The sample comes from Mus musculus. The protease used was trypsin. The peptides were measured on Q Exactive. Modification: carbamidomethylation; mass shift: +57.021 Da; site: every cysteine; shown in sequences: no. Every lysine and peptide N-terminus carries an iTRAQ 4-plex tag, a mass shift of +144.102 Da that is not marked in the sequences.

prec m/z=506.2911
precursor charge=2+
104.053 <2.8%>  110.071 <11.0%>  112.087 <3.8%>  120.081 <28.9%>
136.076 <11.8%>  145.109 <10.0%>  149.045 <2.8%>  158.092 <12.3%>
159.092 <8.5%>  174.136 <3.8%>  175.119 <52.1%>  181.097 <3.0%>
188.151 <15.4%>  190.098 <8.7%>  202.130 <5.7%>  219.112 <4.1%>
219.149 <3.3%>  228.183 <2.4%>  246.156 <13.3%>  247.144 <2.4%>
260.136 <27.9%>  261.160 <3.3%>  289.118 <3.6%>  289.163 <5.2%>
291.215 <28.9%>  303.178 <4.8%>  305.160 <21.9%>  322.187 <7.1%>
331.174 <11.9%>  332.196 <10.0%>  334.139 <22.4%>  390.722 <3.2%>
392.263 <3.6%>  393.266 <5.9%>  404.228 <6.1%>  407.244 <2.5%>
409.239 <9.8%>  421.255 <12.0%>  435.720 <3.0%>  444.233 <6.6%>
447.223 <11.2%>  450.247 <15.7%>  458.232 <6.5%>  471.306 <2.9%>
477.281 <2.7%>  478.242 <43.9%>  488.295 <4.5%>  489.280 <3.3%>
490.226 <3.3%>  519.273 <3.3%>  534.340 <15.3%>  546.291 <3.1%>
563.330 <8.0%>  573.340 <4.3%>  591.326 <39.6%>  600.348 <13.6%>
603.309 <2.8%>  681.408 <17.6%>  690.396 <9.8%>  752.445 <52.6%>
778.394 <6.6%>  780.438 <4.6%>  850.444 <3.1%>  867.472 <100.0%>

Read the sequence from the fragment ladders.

The neutral mass calculated from the precursor m/z 506.2911 and charge 2+ is 1010.568 Da.

From the C-terminus, the y series, with water plus one proton (19.018) as its origin:
y1 175.119: +156.101 = R
y2 322.187: +147.068 = F
y3 421.255: +99.068 = V
y4 534.340: +113.085 = L/I
y5 681.408: +147.068 = F
y6 752.445: +71.037 = A
Delta (MH+ - last y): 259.13 = D with the terminal +144.10

We read the b series from the N-terminus, starting from a proton (1.007):
b1 260.136: +259.129 = D with the terminal +144.10
b2 331.174: +71.038 = A
b3 478.242: +147.068 = F
b4 591.326: +113.084 = L/I
b5 690.396: +99.070 = V
From the last b ion to the whole peptide (MH+, less water): 303.17 = perhaps F + R (order unknown)

The assignment is DAFLVFR, and calculation gives its mass as 1010.567 Da. The steps do not tell L from I, so the letters chosen there are not shown by the ladders.

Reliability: confident, 99%
Matched peaks: 112.087 is imm(R-NH3); 120.081 is imm(F); 145.109 is cleaved tag; 158.092 is y1-NH3; 175.119 is y1; 219.112 is int(AF); 219.149 is int(VF-CO); 247.144 is int(VF); 260.136 is b1; 261.160 is int(FL); 303.178 is a2; 305.160 is y2-NH3; 322.187 is y2; 331.174 is b2; 332.196 is int(AFL); 404.228 is y3-NH3; 421.255 is y3; 450.247 is a3; 478.242 is b3; 534.340 is y4; 563.330 is a4; 591.326 is b4; 681.408 is y5; 690.396 is b5; 752.445 is y6